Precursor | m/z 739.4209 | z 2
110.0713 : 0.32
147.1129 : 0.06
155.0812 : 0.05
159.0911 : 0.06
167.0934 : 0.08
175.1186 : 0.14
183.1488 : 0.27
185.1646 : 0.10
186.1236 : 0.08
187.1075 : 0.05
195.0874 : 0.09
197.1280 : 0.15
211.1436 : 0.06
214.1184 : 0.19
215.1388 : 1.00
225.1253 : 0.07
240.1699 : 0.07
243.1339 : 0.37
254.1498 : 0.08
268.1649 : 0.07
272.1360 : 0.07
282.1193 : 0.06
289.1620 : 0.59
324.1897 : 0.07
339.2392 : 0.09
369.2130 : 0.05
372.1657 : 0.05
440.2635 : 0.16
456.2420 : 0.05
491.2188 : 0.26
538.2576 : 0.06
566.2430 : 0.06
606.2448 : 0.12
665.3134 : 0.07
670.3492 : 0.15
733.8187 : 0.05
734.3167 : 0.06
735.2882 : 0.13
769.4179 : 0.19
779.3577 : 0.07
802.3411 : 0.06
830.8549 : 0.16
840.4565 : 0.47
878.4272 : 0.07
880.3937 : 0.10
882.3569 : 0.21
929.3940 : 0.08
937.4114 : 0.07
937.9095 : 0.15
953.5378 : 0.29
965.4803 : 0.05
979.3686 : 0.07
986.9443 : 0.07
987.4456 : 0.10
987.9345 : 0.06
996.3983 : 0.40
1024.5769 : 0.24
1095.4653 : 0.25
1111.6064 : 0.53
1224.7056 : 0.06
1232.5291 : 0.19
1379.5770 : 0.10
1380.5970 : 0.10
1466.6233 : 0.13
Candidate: VGPISAIAVTEPAPR
Match probability: 99%
Elemental formula: C66H112N18O20; Precursor mass error: -1.9 ppm; Backbone bonds with an ion: 9 of 14; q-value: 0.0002
Matched peaks:
110.0713 : 0.32 (none)
147.1129 : 0.06 (none)
155.0812 : 0.05 (none)
159.0911 : 0.06 (none)
167.0934 : 0.08 (none)
175.1186 : 0.14 (y1+)
183.1488 : 0.27 (none)
185.1646 : 0.10 (none)
186.1236 : 0.08 (none)
187.1075 : 0.05 (none)
195.0874 : 0.09 (none)
197.1280 : 0.15 (none)
211.1436 : 0.06 (none)
214.1184 : 0.19 (none)
215.1388 : 1.00 (none)
225.1253 : 0.07 (none)
240.1699 : 0.07 (none)
243.1339 : 0.37 (none)
254.1498 : 0.08 (b3+)
268.1649 : 0.07 (int GPI)
272.1360 : 0.07 (none)
282.1193 : 0.06 (none)
289.1620 : 0.59 (none)
324.1897 : 0.07 (none)
339.2392 : 0.09 (none)
369.2130 : 0.05 (int PISA)
372.1657 : 0.05 (none)
440.2635 : 0.16 (y4+)
456.2420 : 0.05 (none)
491.2188 : 0.26 (none)
538.2576 : 0.06 (none)
566.2430 : 0.06 (none)
606.2448 : 0.12 (none)
665.3134 : 0.07 (none)
670.3492 : 0.15 (y6+)
733.8187 : 0.05 (none)
734.3167 : 0.06 (none)
735.2882 : 0.13 (none)
769.4179 : 0.19 (y7+)
779.3577 : 0.07 (none)
802.3411 : 0.06 (none)
830.8549 : 0.16 (none)
840.4565 : 0.47 (y8+)
878.4272 : 0.07 (none)
880.3937 : 0.10 (none)
882.3569 : 0.21 (none)
929.3940 : 0.08 (none)
937.4114 : 0.07 (none)
937.9095 : 0.15 (none)
953.5378 : 0.29 (y9+)
965.4803 : 0.05 (none)
979.3686 : 0.07 (none)
986.9443 : 0.07 (none)
987.4456 : 0.10 (none)
987.9345 : 0.06 (none)
996.3983 : 0.40 (none)
1024.5769 : 0.24 (y10+)
1095.4653 : 0.25 (none)
1111.6064 : 0.53 (y11+)
1224.7056 : 0.06 (y12+)
1232.5291 : 0.19 (none)
1379.5770 : 0.10 (none)
1380.5970 : 0.10 (none)
1466.6233 : 0.13 (none)
Probable co-eluting peptide: EIVNVGHSFHVNFEDSDNR (3+, m/z 739.01): b2+ 243.1339, y2+ 289.1620, b4+ 456.2420, y4+ 491.2188, y5+ 606.2448, y6+ 735.2882, y7+ 882.3569, y8+ 996.3983, y9+ 1095.4653, y10+ 1232.5291, y12+ 1466.6233

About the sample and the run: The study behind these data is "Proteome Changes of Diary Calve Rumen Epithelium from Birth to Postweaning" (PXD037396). This sample is of Bos taurus origin. Peptides were generated by digestion with trypsin. Acquisition: HCD on Q Exactive HF.